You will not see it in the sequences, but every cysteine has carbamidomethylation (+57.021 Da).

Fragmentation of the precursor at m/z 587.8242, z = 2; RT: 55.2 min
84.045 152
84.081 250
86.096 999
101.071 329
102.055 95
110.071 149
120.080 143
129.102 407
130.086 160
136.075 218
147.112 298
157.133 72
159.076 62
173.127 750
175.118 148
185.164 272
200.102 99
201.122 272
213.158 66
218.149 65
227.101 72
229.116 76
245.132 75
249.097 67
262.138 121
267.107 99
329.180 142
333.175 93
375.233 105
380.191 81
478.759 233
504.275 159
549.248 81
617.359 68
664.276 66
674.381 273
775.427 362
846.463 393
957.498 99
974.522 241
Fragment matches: immonium L/I at 86.096, a2 at 173.127, y8 at 846.463, y7 at 775.427, immonium Q at 101.071, y6 at 674.381, b2 at 201.122, y9 at 974.522, y9-18(2+) at 478.759, y4 at 504.275, immonium E-18 at 84.045, y1 at 175.118, b3 at 329.180, y3 at 375.233, int(QA) at 200.102, y9-17 at 957.498, immonium E at 102.055, int(EV) at 229.116, y5 at 617.359, int(TG) at 159.076
Peptide: SIQATGLEVTR, probability 99%
Molecular formula: C49H87N15O18; Theoretical neutral mass: 1173.6354 Da; Explained intensity: 64%; Backbone bonds with an ion: 8 of 10; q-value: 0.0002; Measured neutral mass: 1173.634 Da; Order taken from the database: S1-I2, V9-T10

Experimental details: Digestion protease: trypsin. The instrument in this experiment was Q Exactive Plus; ions were fragmented by HCD.